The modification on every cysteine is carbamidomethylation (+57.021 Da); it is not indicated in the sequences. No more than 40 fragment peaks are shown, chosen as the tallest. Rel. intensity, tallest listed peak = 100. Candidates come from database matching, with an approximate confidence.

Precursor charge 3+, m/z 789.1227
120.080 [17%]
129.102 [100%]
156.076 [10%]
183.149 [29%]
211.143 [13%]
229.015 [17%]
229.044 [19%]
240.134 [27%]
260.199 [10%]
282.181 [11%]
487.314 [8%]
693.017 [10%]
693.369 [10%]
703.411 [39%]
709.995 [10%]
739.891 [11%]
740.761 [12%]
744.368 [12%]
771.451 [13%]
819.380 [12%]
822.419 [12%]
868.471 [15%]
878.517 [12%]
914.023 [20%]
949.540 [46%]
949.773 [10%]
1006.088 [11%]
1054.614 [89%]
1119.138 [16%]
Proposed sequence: KEPIAASTNRGKDLIGVQNLLK
Certainty: 90%
Not ruled out: none in contention
PTMs: none
Theoretical neutral mass: 2364.3489 Da
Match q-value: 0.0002
Protein's organism: Homo sapiens
Residues whose order the peaks leave open: S7-L20, L21-K22
Annotation:
* 129.102 = y1-18
* 1054.614 = y20^2+
* 949.540 = y18^2+
* 703.411 = y20^3+
* 240.134 = b2-18
* 914.023 = y17^2+
* 1119.138 = y21^2+
* 878.517 = y16^2+
* 1006.088 = y19^2+
* 282.181 = int(PIA)
* 260.199 = y2

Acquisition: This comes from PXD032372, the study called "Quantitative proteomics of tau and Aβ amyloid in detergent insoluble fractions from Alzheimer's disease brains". Sample species: Homo sapiens. The sample: material: frontal cortex; clinical group: Alzheimer's disease. Proteins were proteolysed with Lys-N. The peptide ions were fragmented by HCD; the mass spectrometer was Orbitrap Eclipse.